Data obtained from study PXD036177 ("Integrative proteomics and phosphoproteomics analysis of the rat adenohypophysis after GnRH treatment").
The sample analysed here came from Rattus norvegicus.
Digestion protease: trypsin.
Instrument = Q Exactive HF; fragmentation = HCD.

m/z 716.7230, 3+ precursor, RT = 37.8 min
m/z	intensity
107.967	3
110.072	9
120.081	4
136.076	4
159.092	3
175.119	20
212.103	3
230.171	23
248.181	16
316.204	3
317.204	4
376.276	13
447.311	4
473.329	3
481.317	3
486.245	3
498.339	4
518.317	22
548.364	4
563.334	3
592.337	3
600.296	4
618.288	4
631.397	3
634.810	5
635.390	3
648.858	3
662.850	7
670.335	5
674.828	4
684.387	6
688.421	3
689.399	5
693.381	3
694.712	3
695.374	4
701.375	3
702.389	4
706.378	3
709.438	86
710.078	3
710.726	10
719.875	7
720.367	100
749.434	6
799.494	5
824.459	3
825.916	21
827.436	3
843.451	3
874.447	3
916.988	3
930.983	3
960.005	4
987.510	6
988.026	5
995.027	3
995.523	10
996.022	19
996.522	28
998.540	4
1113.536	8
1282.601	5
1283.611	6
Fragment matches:
m/z 175.119: y1
m/z 498.339: y4
m/z 709.438: y6
m/z 824.459: y7
m/z 1113.536: y9
m/z 317.204: b1
m/z 563.334: b3
m/z 518.317: b5^2
m/z 662.850: b7^2
m/z 720.367: b8^2
m/z 825.916: b10^2
m/z 874.447: b11^2
m/z 930.983: b12^2
m/z 481.317: y4-17
m/z 710.726: p-18^3
m/z 212.103: int(PN)
m/z 120.081: F immonium
m/z 230.171: intact tag
Match: [TMT6plex]-SFVK[TMT6plex]DC[Carbamidomethyl]EDPNPLIR
Certainty: confident, 99%
Chemical formula: C89[13C]8H156N22[15N]2O28S | Monoisotopic mass: 2147.1451 Da | Precursor error: +1.0 ppm | Share of listed intensity explained: 56% | Protein match: AP-2 complex subunit beta (Ap2b1, P62944) | Residues: 90-103 | Taxon: Rattus norvegicus | Precursor neutral mass: 2147.147 Da | Peptide ends: one end was not made by the enzyme